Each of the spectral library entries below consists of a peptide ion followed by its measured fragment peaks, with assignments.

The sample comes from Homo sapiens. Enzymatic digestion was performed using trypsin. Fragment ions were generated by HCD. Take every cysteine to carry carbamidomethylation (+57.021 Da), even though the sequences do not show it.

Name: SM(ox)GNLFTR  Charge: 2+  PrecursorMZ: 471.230
110.072 2
120.082 5 imm(F)
129.103 8
130.087 3
136.040 11
136.076 6
137.048 3
143.082 12
143.119 1
147.114 4
153.067 3
154.051 34
159.093 1
169.098 1
169.134 9
170.061 1
171.077 23 b2-CH4SO
175.120 11 y1
183.114 1
187.145 1
199.182 3
200.039 8
201.124 3
205.065 1
217.138 13
218.049 6
227.177 1
228.099 2 b3-CH4SO
235.076 15 b2
245.133 9
253.142 2
258.145 1
259.141 3 y2-NH3
272.172 2
274.087 1 b3-H2O
276.168 9 y2
292.097 3 b3
309.145 3
343.127 2
369.226 13
396.209 9
406.210 2 y3-NH3
413.201 4
423.237 20 y3
428.209 3
430.719 5
439.233 3 precursor-CH4SO^2+
439.726 19
482.311 21
536.322 32 y4
602.316 3
613.353 11
634.323 1
648.355 1
650.368 2 y5
651.351 13
673.348 5
690.357 4 y6-NH3
691.351 3
707.387 23 y6
708.372 100
718.355 3
743.448 2
Conf.: very high

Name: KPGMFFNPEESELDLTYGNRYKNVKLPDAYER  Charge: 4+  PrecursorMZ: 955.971
101.071 3
102.055 9 imm(E)
110.071 4
120.081 11 imm(F)
129.102 44
136.075 9 imm(Y)
137.116 17
155.081 4 PG internal
175.119 19 y1
181.139 4
199.108 9 PE-CO internal
217.081 8 ES internal
226.121 3
226.155 14 b2
227.103 13 PE internal
259.092 3 EE internal
286.121 3 PGM internal
356.145 11 PEE internal
375.674 11 y6^2+
405.195 4
414.217 5 b4
445.191 4 SELD internal
538.262 42 y4
561.282 4 b5
580.263 4 b10-H2O^2+
589.269 8 b10^2+
677.268 7
679.789 3
688.300 4 b12-H2O^2+
696.685 3
697.307 10 b12^2+
708.356 5 b6
734.057 3 y18^3+
734.393 14
750.215 4
750.343 100 y6
800.324 4
805.371 9 b7-NH3
811.358 11 b14^2+
822.396 31 b7
863.428 35 y7
882.454 4
883.464 4 y14^2+
911.423 5
911.981 16 y15^2+
912.481 23 y15^2+ iso1
924.206 4
924.443 9
944.456 12
947.988 3
951.471 10 precursor-H2O^4+
951.720 14 precursor-NH3^4+
951.973 23 precursor-NH3^4+ iso1
952.210 21
952.453 3
981.156 4
981.476 3
986.818 9 b25^3+
991.513 15 y8
993.515 28 y16^2+
1000.493 9 y25^3+
1013.508 4
1015.511 4
1018.520 18
1019.832 4
1024.511 17 b26^3+
1033.469 3
1035.527 4 y17-NH3^2+
1038.494 8 y26^3+
1044.035 30 y17^2+
1045.021 16
1048.491 13 b9
1065.000 3
1070.559 4
1087.536 8 y27^3+
1092.566 5
1095.858 4
1100.582 30 y18^2+
1136.569 3 y28^3+
1158.096 38 y19^2+
1177.537 11 b10
1199.566 9
1204.615 3 y10
1214.631 17 y20^2+
1221.589 3
1231.909 8
1245.575 4
1279.655 3
1309.609 4
1322.680 17 y22^2+
1323.154 10
1366.657 3
1378.601 4
1387.167 4 y23^2+
1387.684 11
1393.601 8 b12
1425.677 3
1500.200 3
1500.735 3
1621.715 8 b14
Conf.: very high